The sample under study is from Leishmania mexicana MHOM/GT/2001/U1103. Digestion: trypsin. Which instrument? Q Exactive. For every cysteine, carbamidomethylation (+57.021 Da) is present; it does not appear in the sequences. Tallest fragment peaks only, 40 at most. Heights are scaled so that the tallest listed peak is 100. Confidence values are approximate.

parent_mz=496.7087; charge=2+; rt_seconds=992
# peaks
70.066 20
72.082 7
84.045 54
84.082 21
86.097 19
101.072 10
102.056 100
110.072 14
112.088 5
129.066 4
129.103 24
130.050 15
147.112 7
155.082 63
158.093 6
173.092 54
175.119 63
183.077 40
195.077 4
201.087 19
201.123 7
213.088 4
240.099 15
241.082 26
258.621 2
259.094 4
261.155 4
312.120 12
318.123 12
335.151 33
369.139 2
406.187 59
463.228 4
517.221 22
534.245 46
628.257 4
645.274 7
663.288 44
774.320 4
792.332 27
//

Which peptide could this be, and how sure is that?
EAEEQACR
Confidence: secure
Next best: none found

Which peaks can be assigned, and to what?
84.045 -> immonium E-H2O, 101.072 -> immonium Q, 102.056 -> a1, 112.088 -> immonium R-NH3, 158.093 -> y1-NH3, 173.092 -> a2, 175.119 -> y1, 183.077 -> b2-H2O, 201.087 -> b2, 241.082 -> internal EE-H2O, 259.094 -> internal EE, 312.120 -> b3-H2O, 318.123 -> y2-NH3, 335.151 -> y2, 406.187 -> y3, 517.221 -> y4-NH3, 534.245 -> y4, 645.274 -> y5-H2O, 663.288 -> y5, 774.320 -> y6-H2O, 792.332 -> y6

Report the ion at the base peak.
What appears at m/z 102.056 is a1, namely the first residue (E), charge 1+, minus CO.

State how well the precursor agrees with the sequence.
Theory gives m/z 496.7087; the error is then -0.1 ppm.

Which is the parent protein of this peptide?
C2 DOCK-type domain-containing protein (LMXM_08_29_0110, E9AM68), residues 450 to 457.